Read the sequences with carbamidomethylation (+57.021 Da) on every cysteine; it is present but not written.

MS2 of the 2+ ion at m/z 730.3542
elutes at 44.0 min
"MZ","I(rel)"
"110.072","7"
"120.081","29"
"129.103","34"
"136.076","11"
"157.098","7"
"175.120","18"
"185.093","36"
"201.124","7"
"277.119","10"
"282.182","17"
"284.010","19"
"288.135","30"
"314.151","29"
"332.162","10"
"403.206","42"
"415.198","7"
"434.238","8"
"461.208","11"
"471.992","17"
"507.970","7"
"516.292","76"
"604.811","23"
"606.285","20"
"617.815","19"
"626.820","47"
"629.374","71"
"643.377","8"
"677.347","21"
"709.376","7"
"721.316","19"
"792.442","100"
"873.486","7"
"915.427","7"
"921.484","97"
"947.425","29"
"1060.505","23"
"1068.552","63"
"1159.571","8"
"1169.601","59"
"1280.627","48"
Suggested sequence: (+42.01)-M(+15.99)TTFEYLINNR (secure, 99%)
Chemical formula: C64H98N16O21S
Mass error: +8.6 ppm
Cleavages seen: 8 of 10
Organism: Homo sapiens
Neutral mass: 1458.694 Da
Residues the ladder does not order: M1-T2
Assignments: 120.081 imm(F), 136.076 imm(Y), 175.120 y1+, 277.119 FE internal, 403.206 y3+, 516.292 y4+, 626.820 y10-H2O++, 629.374 y5+, 792.442 y6+, 921.484 y7+, 1068.552 y8+, 1169.601 y9+

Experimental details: The sample was obtained from Homo sapiens. Digestion of the proteins employed trypsin. For these spectra the fragmentation method was HCD.